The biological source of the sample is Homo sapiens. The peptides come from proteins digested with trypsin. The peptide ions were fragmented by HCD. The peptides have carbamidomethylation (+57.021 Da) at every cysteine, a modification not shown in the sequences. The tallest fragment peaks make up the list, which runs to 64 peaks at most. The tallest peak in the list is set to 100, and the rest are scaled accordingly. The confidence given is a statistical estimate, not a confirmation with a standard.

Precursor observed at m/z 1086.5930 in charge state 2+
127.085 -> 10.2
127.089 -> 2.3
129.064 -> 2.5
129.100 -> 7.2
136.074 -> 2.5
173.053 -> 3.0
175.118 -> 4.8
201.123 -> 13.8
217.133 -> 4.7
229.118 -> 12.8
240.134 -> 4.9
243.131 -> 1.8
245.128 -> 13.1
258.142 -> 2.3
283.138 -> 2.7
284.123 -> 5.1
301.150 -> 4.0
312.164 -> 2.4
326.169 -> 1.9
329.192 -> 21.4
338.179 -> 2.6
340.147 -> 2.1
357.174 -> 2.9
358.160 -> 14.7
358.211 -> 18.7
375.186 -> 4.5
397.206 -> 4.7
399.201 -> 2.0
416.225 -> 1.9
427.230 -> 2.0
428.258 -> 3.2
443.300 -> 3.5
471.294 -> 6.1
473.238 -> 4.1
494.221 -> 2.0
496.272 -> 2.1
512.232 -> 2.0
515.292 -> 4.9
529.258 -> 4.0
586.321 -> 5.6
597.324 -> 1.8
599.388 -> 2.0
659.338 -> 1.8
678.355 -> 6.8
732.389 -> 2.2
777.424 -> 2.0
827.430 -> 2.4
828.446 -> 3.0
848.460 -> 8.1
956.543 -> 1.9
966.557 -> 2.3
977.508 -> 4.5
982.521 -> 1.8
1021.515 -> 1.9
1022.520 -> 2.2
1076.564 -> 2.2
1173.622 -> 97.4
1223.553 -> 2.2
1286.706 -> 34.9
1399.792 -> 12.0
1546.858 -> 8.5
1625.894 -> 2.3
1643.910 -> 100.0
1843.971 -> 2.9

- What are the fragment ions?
  - 175.118: y(1) +R
- 329.192: y(3) +PG
- 428.258: y(4) +V
- 515.292: y(5) +S
- 678.355: y(6) +Y
- 777.424: y(7) +V
- 848.460: y(8) +A
- 977.508: y(9) +E
- 1076.564: y(10) +V
- 1173.622: y(11) +P
- 1286.706: y(12) +L
- 1399.792: y(13) +L
- 1546.858: y(14) +F
- 1643.910: y(15) +P
- 229.118: b(2) +DL
- 358.160: b(3) +E
- 529.258: b(4) +K(carb)
- 1843.971: b(16)
- 312.164: y(3)-NH3
- 1625.894: y(15)-H2O
- 340.147: b(3)-H2O
- 512.232: b(4)-NH3
- 982.521: b(8)-NH3
- 201.123: a(2)
- 217.133: int. PF-CO
- 243.131: int. LE
- 245.128: int. PF
- 283.138: int. EK(carb)-H2O
- 301.150: int. EK(carb)
- 326.169: int. PVE
- 358.211: int. PFL
- 397.206: int. PVEA
- 416.225: int. K(carb)PF
- 471.294: int. PFLL
- 496.272: int. PVEAV
- 659.338: int. PVEAVY
- 136.074: imm Y

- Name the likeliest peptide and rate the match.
  DLEK(carb)PFLLPVEAVYSVPGR (0.95); (carb)-DLEKPFLLPVEAVYSVPGR (0.05)

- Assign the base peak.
  Peak at m/z 1643.910, assigned y(15): the last 15 residues (PFLLPVEAVYSVPGR), charge 1+.